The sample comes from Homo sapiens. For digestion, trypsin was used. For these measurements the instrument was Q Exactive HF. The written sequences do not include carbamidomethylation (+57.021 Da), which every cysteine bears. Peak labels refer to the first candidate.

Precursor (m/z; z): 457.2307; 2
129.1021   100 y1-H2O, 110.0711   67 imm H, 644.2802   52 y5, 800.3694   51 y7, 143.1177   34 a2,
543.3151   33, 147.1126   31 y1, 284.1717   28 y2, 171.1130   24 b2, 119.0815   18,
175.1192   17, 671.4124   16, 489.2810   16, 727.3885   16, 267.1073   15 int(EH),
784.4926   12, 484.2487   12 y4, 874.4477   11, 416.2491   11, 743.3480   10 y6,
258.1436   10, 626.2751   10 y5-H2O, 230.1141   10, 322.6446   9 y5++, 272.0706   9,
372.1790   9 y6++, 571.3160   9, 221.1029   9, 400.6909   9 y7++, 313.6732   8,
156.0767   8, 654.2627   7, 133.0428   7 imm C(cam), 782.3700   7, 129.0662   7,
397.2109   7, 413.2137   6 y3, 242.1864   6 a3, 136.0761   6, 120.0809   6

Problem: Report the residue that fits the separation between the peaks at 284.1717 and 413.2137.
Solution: The gap amounts to 129.0420; the matching residue is glutamate (E) at residue mass 129.0426.

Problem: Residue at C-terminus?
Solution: Lysine, symbol K.

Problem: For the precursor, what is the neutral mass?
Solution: Result 912.447 Da; calc: (m/z − 1.00728) × 2.

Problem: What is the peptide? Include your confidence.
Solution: LGVCAEHK, probability 99%

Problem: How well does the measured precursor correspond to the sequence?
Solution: Calc. m/z 457.2316, error -2.1 ppm.